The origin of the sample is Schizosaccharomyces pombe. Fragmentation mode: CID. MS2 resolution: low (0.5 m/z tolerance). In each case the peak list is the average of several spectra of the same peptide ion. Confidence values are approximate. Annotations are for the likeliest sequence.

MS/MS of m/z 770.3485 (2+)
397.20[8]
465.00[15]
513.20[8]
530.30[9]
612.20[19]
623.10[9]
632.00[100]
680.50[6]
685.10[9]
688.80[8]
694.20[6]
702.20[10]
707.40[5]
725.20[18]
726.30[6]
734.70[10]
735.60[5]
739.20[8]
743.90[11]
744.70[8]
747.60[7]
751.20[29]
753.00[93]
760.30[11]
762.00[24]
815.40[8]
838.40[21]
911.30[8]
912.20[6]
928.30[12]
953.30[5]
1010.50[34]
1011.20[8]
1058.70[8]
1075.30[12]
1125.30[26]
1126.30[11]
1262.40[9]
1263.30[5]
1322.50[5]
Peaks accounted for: 465.00 -> y4; 612.20 -> y5 +F; 725.20 -> y6 +L; 838.40 -> y7 +L; 953.30 -> y8 +D; 1010.50 -> y9 +G; 1125.30 -> y10 +D; 1262.40 -> y11 +H; 632.00 -> y11(2+); 530.30 -> b4; 702.20 -> b6 +GD; 815.40 -> b7 +L; 928.30 -> b8 +L; 1075.30 -> b9 +F; 1322.50 -> b11 +SC[Carbamidomethyl]; 707.40 -> y6-H2O; 397.20 -> b3-H2O; 513.20 -> b4-NH3; 685.10 -> b6-NH3; 911.30 -> b8-NH3; 726.30 -> y6 M+1; 912.20 -> b8-NH3 M+1; 1126.30 -> y10 M+1; 1263.30 -> y11 M+1
Peptide candidates:
- YNHDGDLLFSC[Carbamidomethyl]AK, probability 0.99
Mods: carbamidomethylation on C11
Formula: C67H98N18O22S
Bonds covered: 9 of 12
Protein's organism: Schizosaccharomyces pombe
Order not fixed by the main ion series: Y1-N2, S10-C11, A12-K13